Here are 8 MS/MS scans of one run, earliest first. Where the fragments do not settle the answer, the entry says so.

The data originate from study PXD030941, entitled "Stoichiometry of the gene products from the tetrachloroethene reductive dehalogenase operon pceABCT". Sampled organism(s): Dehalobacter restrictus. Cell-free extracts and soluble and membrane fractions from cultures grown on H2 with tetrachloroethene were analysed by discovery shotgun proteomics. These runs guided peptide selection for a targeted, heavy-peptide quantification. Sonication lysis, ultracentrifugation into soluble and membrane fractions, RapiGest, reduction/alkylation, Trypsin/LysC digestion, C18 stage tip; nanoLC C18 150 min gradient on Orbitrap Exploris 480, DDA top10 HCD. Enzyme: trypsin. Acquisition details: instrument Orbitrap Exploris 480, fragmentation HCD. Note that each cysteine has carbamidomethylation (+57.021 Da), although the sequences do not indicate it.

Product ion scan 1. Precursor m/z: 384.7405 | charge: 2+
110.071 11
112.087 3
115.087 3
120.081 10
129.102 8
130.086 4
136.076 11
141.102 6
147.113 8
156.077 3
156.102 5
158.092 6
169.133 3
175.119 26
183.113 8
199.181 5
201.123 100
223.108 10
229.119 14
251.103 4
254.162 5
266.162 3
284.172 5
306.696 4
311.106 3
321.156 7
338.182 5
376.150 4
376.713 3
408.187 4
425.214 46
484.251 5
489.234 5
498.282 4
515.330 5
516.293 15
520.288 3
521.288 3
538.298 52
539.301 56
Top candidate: VGPGLLGR
P(correct): 65%
Fragment matches:
110.071 11 ?
112.087 3 Imm-R-NH3
115.087 3 ?
120.081 10 ?
129.102 8 a2
130.086 4 ?
136.076 11 ?
141.102 6 ?
147.113 8 ?
156.077 3 ?
156.102 5 ?
158.092 6 y1-NH3
169.133 3 ?
175.119 26 y1
183.113 8 ?
199.181 5 ?
201.123 100 ?
223.108 10 ?
229.119 14 ?
251.103 4 ?
254.162 5 ?
266.162 3 ?
284.172 5 ?
306.696 4 y6^2
311.106 3 ?
321.156 7 ?
338.182 5 ?
376.150 4 ?
376.713 3 ?
408.187 4 ?
425.214 46 ?
484.251 5 ?
489.234 5 ?
498.282 4 ?
515.330 5 y5
516.293 15 ?
520.288 3 ?
521.288 3 ?
538.298 52 ?
539.301 56 ?

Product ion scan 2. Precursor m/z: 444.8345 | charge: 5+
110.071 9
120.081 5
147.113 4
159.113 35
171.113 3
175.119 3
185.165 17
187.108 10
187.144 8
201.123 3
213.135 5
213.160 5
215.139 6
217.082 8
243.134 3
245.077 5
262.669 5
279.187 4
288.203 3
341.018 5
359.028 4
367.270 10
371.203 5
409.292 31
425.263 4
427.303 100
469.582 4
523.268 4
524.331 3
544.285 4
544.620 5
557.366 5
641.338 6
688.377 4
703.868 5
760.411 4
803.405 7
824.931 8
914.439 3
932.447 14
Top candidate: IDETIELHRPYVDDVHIR
P(correct): 90%
Precursor error: +1.2 ppm | Intensity explained: 15%
Fragment matches:
110.071 9 Imm-H
120.081 5 ?
147.113 4 ?
159.113 35 ?
171.113 3 ?
175.119 3 y1
185.165 17 ?
187.108 10 ?
187.144 8 ?
201.123 3 a2
213.135 5 y3^2
213.160 5 ?
215.139 6 ?
217.082 8 ?
243.134 3 ?
245.077 5 ?
262.669 5 y4^2
279.187 4 ?
288.203 3 y2
341.018 5 ?
359.028 4 ?
367.270 10 ?
371.203 5 ?
409.292 31 ?
425.263 4 y3
427.303 100 ?
469.582 4 y11^3
523.268 4 ?
524.331 3 y4
544.285 4 ?
544.620 5 ?
557.366 5 ?
641.338 6 ?
688.377 4 ?
703.868 5 y11^2
760.411 4 y12^2
803.405 7 ?
824.931 8 y13^2
914.439 3 ?
932.447 14 ?

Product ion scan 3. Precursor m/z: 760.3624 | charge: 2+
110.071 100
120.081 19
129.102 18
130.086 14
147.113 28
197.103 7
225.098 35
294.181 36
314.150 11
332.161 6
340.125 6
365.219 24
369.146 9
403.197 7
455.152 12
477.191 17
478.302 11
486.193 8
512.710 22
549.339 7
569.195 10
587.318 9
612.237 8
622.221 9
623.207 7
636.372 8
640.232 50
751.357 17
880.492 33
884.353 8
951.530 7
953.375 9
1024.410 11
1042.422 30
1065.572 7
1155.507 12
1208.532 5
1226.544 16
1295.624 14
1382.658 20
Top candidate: HSDDNAPFSALAFK
P(correct): 99%
Precursor error: -0.0 ppm | Intensity explained: 100%
Fragment matches:
110.071 100 Imm-H
120.081 19 Imm-F
129.102 18 y1-H2O
130.086 14 y1-NH3
147.113 28 y1
197.103 7 a2
225.098 35 b2
294.181 36 y2
314.150 11 PFS-H2O internal
332.161 6 PFS internal
340.125 6 b3
365.219 24 y3
369.146 9 b7^2
403.197 7 APFS internal
455.152 12 b4
477.191 17 b9-H2O^2
478.302 11 y4
486.193 8 b9^2
512.710 22 b10-H2O^2
549.339 7 y5
569.195 10 b5
587.318 9 PFSALA internal
612.237 8 a6
622.221 9 b6-H2O
623.207 7 b6-NH3
636.372 8 y6
640.232 50 b6
751.357 17 parent-H2O^2
880.492 33 y8
884.353 8 b8
951.530 7 y9
953.375 9 b9-H2O
1024.410 11 b10-H2O
1042.422 30 b10
1065.572 7 y10
1155.507 12 b11
1208.532 5 b12-H2O
1226.544 16 b12
1295.624 14 y12
1382.658 20 y13

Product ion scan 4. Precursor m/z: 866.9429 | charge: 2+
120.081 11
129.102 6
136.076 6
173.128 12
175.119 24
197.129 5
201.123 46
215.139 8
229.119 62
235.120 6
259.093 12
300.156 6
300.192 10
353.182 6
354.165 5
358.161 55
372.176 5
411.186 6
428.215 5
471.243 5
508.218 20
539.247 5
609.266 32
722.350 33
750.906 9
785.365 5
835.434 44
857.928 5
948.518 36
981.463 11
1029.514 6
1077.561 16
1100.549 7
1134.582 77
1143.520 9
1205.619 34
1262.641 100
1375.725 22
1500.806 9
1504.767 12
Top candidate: VEELGAGEILLTSMDR
P(correct): 99%
Precursor error: -0.0 ppm | Intensity explained: 84%
Fragment matches:
120.081 11 ?
129.102 6 ?
136.076 6 ?
173.128 12 ?
175.119 24 y1
197.129 5 LT-H2O internal
201.123 46 a2
215.139 8 LT internal
229.119 62 b2
235.120 6 ?
259.093 12 EE internal
300.156 6 ELG internal
300.192 10 ?
353.182 6 ?
354.165 5 EEL-H2O internal
358.161 55 b3
372.176 5 EEL internal
411.186 6 ?
428.215 5 ?
471.243 5 b4
508.218 20 y4
539.247 5 ?
609.266 32 y5
722.350 33 y6
750.906 9 ?
785.365 5 b8
835.434 44 y7
857.928 5 ?
948.518 36 y8
981.463 11 ?
1029.514 6 ?
1077.561 16 y9
1100.549 7 ?
1134.582 77 y10
1143.520 9 ?
1205.619 34 y11
1262.641 100 y12
1375.725 22 y13
1500.806 9 ?
1504.767 12 y14

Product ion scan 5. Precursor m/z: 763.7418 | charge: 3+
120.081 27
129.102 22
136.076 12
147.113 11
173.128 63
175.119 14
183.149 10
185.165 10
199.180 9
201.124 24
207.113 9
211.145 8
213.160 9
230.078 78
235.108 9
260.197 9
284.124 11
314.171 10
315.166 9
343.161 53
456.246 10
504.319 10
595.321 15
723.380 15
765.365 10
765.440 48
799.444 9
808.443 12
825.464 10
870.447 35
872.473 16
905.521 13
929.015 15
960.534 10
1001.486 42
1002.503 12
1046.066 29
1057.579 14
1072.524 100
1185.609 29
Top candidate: DSVIIEPTSGNTGIGLAFVTAAR
P(correct): 30%
Fragment matches:
120.081 27 Imm-F
129.102 22 ?
136.076 12 ?
147.113 11 ?
173.128 63 ?
175.119 14 y1
183.149 10 ?
185.165 10 ?
199.180 9 ?
201.124 24 ?
207.113 9 ?
211.145 8 ?
213.160 9 ?
230.078 78 ?
235.108 9 ?
260.197 9 ?
284.124 11 b3-H2O
314.171 10 ?
315.166 9 ?
343.161 53 ?
456.246 10 ?
504.319 10 ?
595.321 15 ?
723.380 15 ?
765.365 10 ?
765.440 48 ?
799.444 9 ?
808.443 12 ?
825.464 10 ?
870.447 35 ?
872.473 16 ?
905.521 13 y9
929.015 15 y19-H2O^2
960.534 10 ?
1001.486 42 ?
1002.503 12 ?
1046.066 29 ?
1057.579 14 ?
1072.524 100 ?
1185.609 29 ?
Further peaks fit a co-eluting peptide: DNLIAMFQGTVYR [z=2] - 230.08 (b2); 343.16 (b3); 456.25 (b4); 595.32 (y5); 723.38 (y6); 870.45 (y7); 1001.49 (y8); 1072.52 (y9); 1185.61 (y10)

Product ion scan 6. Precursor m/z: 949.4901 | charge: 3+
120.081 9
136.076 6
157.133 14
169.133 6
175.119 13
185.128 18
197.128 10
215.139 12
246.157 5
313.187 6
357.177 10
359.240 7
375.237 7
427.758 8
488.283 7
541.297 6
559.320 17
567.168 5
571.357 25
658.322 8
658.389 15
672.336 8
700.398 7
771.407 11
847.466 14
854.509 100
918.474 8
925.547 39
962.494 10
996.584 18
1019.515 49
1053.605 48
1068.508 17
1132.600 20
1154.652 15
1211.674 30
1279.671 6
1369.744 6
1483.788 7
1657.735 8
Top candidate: ALLGADMVFVAAGM[Oxidation]GGGTGTGAAPVVAEIAR
P(correct): 99%
Precursor error: +0.6 ppm | Intensity explained: 69%
Fragment matches:
120.081 9 Imm-F
136.076 6 ?
157.133 14 a2
169.133 6 PV-CO internal
175.119 13 y1
185.128 18 b2
197.128 10 PV internal
215.139 12 ?
246.157 5 y2
313.187 6 ?
357.177 10 LGAD internal
359.240 7 y3
375.237 7 ?
427.758 8 y8^2
488.283 7 y4
541.297 6 b6
559.320 17 y5
567.168 5 ?
571.357 25 ?
658.322 8 ?
658.389 15 y6
672.336 8 b7
700.398 7 ?
771.407 11 b8
847.466 14 ?
854.509 100 y8
918.474 8 b9
925.547 39 y9
962.494 10 ?
996.584 18 y10
1019.515 49 ?
1053.605 48 y11
1068.508 17 ?
1132.600 20 ?
1154.652 15 y12
1211.674 30 y13
1279.671 6 ?
1369.744 6 y15
1483.788 7 y17
1657.735 8 ?

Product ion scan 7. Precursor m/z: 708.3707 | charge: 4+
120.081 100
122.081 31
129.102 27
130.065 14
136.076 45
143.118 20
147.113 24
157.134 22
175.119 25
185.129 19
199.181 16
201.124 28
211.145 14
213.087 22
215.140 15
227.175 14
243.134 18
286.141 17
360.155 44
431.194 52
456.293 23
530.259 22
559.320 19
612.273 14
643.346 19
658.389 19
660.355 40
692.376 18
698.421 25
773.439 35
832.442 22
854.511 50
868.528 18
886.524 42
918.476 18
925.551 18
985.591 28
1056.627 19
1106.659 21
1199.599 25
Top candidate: ALLGADMVFVAAGMGGGTGTGAAPVVAEIAR
P(correct): 60%
Fragment matches:
120.081 100 Imm-F
122.081 31 ?
129.102 27 ?
130.065 14 ?
136.076 45 ?
143.118 20 ?
147.113 24 ?
157.134 22 a2
175.119 25 y1
185.129 19 b2
199.181 16 ?
201.124 28 ?
211.145 14 ?
213.087 22 ?
215.140 15 ?
227.175 14 ?
243.134 18 ?
286.141 17 ?
360.155 44 ?
431.194 52 ?
456.293 23 ?
530.259 22 ?
559.320 19 y5
612.273 14 ?
643.346 19 ?
658.389 19 y6
660.355 40 ?
692.376 18 ?
698.421 25 ?
773.439 35 ?
832.442 22 ?
854.511 50 y8
868.528 18 ?
886.524 42 ?
918.476 18 b9
925.551 18 y9
985.591 28 ?
1056.627 19 ?
1106.659 21 ?
1199.599 25 ?

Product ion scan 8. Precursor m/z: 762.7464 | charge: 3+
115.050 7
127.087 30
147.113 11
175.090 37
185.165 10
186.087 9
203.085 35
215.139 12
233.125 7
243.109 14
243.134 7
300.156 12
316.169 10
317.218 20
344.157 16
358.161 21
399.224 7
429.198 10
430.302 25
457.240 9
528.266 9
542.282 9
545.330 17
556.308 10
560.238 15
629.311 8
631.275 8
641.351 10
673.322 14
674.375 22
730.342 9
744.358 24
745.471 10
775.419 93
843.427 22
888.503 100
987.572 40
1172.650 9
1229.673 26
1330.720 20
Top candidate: AMLEDIAVLTGGQVITEDLGLK
P(correct): 99%
Precursor error: -0.6 ppm | Intensity explained: 84%
Fragment matches:
115.050 7 GG internal
127.087 30 ?
147.113 11 y1
175.090 37 a2
185.165 10 ?
186.087 9 GQ internal
203.085 35 b2
215.139 12 LT internal
233.125 7 ?
243.109 14 GGQ internal
243.134 7 LE internal
300.156 12 DIA internal
316.169 10 b3
317.218 20 y3
344.157 16 TGGQ internal
358.161 21 LED internal
399.224 7 DIAV internal
429.198 10 EDIA internal
430.302 25 y4
457.240 9 ?
528.266 9 ?
542.282 9 ?
545.330 17 y5
556.308 10 ?
560.238 15 b5
629.311 8 ?
631.275 8 ?
641.351 10 ?
673.322 14 b6
674.375 22 y6
730.342 9 ?
744.358 24 b7
745.471 10 ?
775.419 93 y7
843.427 22 b8
888.503 100 y8
987.572 40 y9
1172.650 9 y11
1229.673 26 y12
1330.720 20 y13